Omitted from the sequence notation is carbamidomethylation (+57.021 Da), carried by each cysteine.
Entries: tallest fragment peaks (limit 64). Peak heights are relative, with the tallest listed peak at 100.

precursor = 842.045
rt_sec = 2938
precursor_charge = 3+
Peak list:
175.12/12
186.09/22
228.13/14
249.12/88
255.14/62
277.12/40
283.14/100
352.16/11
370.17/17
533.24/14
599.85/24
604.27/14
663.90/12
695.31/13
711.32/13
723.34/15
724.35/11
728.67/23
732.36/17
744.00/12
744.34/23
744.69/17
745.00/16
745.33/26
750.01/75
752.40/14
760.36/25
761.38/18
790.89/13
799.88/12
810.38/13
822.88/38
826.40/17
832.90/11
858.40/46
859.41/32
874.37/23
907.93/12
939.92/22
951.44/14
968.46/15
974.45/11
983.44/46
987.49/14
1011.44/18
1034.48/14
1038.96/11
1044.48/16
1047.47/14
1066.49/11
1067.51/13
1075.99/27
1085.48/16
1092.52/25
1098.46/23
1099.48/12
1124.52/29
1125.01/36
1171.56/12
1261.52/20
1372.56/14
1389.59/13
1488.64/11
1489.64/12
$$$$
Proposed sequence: FEPGQSYAGVVQYSHSQM[+15.9949]QEHV
Chance of being right: 0.99
Modifications: oxidation on M18 | Molecular formula: C110H158N30O37S | Theoretical neutral mass: 2523.1125 Da | Share of listed intensity explained: 61% | Cleavages seen: 14 of 21 | Source protein: Collagen alpha-1(VI) chain (COL6A1, P12109) | Position in protein: 653-674 | Precursor neutral mass: 2523.113 Da | Cleavage: one end was not made by the enzyme | Residues the ladder does not order: F1-E2, G9-V10, S16-E20, H21-V22
Fragment ions:
| m/z | ion |
|---|---|
| 255.14 | y2 |
| 874.37 | y7 |
| 1011.44 | y8 |
| 1098.46 | y9 |
| 1261.52 | y10 |
| 1389.59 | y11 |
| 695.31 | y11++ |
| 1488.64 | y12 |
| 822.88 | y14++ |
| 858.40 | y15++ |
| 939.92 | y16++ |
| 983.44 | y17++ |
| 1047.47 | y18++ |
| 1075.99 | y19++ |
| 1124.52 | y20++ |
| 750.01 | y20+++ |
| 277.12 | b2 |
| 810.38 | y7-CH4SO |
| 1372.56 | y11-NH3 |
| 907.93 | y16-CH4SO++ |
| 951.44 | y17-CH4SO++ |
| 974.45 | y17-H2O++ |
| 1038.96 | y18-NH3++ |
| 1092.52 | y20-CH4SO++ |
| 249.12 | a2 |
| 228.13 | int. AGV |
| 283.14 | int. PGQ |
| 370.17 | int. PGQS |
| 533.24 | int. PGQSY |
| 604.27 | int. PGQSYA |
| 1489.64 | y12 13C |

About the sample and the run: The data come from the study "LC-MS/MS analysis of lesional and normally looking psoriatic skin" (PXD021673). The sample material stems from Homo sapiens. Conditions of this sample: material: healthy skin; clinical group: healthy volunteer. The peptides come from proteins digested with trypsin. Instrument used: Q Exactive. Fragmentation used: HCD.